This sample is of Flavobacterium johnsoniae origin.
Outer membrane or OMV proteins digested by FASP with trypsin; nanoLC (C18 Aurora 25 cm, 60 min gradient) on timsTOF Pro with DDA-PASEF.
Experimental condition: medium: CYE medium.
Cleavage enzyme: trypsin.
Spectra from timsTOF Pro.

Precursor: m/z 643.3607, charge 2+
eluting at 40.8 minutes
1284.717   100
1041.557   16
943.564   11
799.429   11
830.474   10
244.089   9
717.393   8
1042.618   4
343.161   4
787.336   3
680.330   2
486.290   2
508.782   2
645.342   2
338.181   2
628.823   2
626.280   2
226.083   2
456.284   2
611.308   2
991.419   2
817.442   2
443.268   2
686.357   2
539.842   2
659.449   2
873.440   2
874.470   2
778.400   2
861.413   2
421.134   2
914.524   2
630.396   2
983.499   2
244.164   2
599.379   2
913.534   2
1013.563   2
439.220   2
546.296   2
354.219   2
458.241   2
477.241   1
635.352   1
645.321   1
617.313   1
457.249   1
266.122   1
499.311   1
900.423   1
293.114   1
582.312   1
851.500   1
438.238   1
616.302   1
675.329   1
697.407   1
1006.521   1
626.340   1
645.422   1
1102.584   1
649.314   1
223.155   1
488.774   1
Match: DQVIITNNLQK [fairly high]
Chemical formula: C55H96N16O19
Bond coverage: 4 of 10
Stretches of unproven order: D1-Q2, T6-K11
Fragment assignments:
* 943.564 = y(8)
* 830.474 = y(7)
* 244.089 = b(2)
* 717.393 = y(6)
* 1042.618 = y(9)
* 343.161 = b(3)
* 226.083 = b(2)-H2O
* 439.220 = b(4)-NH3
* 438.238 = b(4)-H2O